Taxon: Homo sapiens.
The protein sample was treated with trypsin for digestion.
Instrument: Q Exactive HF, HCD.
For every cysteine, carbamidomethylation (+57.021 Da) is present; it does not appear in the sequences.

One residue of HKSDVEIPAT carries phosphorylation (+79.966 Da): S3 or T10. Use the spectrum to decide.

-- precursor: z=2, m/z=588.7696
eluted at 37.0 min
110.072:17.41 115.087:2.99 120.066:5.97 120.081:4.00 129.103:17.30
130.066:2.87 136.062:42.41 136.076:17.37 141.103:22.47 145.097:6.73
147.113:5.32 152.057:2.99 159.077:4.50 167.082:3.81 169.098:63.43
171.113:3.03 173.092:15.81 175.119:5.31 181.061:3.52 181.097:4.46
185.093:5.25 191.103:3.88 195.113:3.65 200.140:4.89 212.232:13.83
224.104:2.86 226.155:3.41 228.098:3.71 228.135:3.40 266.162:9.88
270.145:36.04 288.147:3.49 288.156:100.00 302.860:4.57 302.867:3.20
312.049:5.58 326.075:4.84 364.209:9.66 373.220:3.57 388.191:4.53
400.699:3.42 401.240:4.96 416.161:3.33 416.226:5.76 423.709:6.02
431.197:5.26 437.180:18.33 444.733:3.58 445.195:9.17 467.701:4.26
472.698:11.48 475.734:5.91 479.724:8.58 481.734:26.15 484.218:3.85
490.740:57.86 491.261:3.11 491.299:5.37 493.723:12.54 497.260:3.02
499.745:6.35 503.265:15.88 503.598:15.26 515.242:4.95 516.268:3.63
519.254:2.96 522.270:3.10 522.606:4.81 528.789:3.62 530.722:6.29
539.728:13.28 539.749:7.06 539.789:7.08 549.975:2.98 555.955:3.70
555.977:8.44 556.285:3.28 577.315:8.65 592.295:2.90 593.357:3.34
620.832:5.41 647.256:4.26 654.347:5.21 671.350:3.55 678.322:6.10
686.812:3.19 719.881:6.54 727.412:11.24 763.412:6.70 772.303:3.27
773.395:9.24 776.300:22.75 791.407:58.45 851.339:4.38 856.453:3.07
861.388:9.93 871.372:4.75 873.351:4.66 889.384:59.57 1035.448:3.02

HKS(ph)DVEIPAT, modified at S3. Supporting ion data: y3 at 288.156, b6 at 776.300 and b7 at 889.384. Fit: S3, not T10.

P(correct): 95%
Ions assigned: 110.072 is immonium H | 120.066 is y1 | 173.092 is y2-H2O | 191.103 is y2 | 266.162 is b2 | 270.145 is y3-H2O | 288.156 is y3 | 401.240 is y4 | 444.733 is b8-H3PO4(2+) | 445.195 is b7(2+) | 493.723 is b8(2+) | 647.256 is b5 | 678.322 is b6-H3PO4 | 776.300 is b6 | 791.407 is b7-H3PO4 | 861.388 is a7 | 871.372 is b7-H2O | 889.384 is b7